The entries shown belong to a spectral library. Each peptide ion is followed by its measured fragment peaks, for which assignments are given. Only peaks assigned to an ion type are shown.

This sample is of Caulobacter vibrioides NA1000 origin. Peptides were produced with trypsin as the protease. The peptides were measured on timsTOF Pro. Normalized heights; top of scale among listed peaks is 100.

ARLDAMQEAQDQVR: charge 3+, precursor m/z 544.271
314.168 5% (y5-H2O++),
314.656 4% (y5-NH3++),
393.697 9% (b7++),
449.213 14% (b8-H2O++),
456.262 21% (b4+),
499.299 5% (a5+),
517.272 36% (y4+),
527.293 100% (b5+),
627.313 4% (y5-H2O+),
628.295 15% (y5-NH3+),
630.341 13% (a6+),
645.332 87% (y5+),
658.332 84% (b6+),
716.364 45% (y6+),
786.389 20% (b7+),
827.406 10% (y7-H2O+),
845.415 26% (y7+),
898.404 12% (b8-NH3+),
915.432 12% (b8+),
973.469 14% (y8+)
Match probability: 0.99

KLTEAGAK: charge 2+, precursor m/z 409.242
346.214 34% (y4+),
475.258 26% (y5+),
576.297 100% (y6+),
654.357 27% (b7-NH3+),
689.373 88% (y7+)
Match probability: 0.99